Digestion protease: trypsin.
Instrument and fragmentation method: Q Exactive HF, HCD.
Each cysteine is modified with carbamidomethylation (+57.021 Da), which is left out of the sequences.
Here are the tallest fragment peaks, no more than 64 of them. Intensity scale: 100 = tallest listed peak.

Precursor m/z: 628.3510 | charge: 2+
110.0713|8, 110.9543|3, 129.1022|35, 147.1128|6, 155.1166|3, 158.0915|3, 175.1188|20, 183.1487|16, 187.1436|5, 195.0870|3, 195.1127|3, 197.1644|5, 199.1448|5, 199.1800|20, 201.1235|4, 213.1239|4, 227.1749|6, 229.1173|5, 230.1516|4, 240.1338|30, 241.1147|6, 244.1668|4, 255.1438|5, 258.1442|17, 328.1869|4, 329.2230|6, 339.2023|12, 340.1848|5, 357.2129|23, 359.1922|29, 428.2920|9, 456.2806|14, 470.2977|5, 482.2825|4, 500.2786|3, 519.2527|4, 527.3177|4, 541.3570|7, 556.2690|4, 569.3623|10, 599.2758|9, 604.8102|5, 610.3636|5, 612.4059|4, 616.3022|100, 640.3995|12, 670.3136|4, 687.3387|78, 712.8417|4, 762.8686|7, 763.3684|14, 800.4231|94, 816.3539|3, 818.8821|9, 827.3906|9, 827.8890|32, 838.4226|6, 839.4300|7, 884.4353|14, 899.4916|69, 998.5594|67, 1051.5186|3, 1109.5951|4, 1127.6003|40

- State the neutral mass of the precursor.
  Evaluating 2 × (m/z − 1.00728) gives 1254.687 Da.

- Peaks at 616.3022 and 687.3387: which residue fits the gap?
  The observed gap, 71.0365, agrees with the residue mass of alanine (A), 71.0371.

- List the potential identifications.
  KEVVLAPGASER, 0.99

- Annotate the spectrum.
  158.09: y1-NH3
175.12: y1
199.14: int(VV)
201.12: int(EV-CO)
229.12: int(EV)
230.15: a2
240.13: b2-H2O
241.11: b2-NH3
258.14: b2
328.19: int(EVV)
339.20: b3-H2O
340.18: b3-NH3
357.21: b3
456.28: b4
519.25: y5
569.36: b5
599.28: y6-NH3
612.41: a6
616.30: y6
640.40: b6
670.31: y7-NH3
687.34: y7
800.42: y8
899.49: y9
998.56: y10
1109.60: y11-H2O
1127.60: y11

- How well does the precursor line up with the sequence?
  The error is -4.6 ppm relative to the theoretical m/z of 628.3539.